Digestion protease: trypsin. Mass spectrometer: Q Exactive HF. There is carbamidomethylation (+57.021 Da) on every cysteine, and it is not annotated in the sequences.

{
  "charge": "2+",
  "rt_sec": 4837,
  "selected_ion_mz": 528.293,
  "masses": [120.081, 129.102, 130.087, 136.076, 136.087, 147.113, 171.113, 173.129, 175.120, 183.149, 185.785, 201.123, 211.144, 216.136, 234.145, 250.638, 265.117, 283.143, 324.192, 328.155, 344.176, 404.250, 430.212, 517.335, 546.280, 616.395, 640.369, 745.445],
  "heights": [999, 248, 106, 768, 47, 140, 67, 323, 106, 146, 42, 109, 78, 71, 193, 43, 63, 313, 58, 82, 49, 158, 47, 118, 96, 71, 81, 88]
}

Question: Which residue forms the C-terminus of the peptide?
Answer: It is lysine (K).

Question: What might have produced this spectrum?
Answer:
- FYEVLGLSK (high)

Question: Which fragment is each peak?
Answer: 120.08 = F immonium | 129.10 = y(1)-H2O | 130.09 = y(1)-NH3 | 136.08 = Y immonium | 147.11 = y(1) | 171.11 = internal-LG | 173.13 = internal-LS-CO | 201.12 = internal-LS | 216.14 = y(2)-H2O | 234.15 = y(2) | 283.14 = a(2) | 404.25 = y(4) | 517.34 = y(5) | 616.40 = y(6) | 745.45 = y(7)

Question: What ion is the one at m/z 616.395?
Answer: m/z 616.395, ion y(6), the last 6 residues (VLGLSK), charge 1+.

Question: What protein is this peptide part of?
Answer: Chaperone protein DnaJ (dnaJ, B4F2V6, Proteus mirabilis), residues 6 to 14.

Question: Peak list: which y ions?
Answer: y1, y2, y4, y5, y6 and y7.

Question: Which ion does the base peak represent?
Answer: The peak at m/z 120.081 is F immonium: the immonium ion of phenylalanine.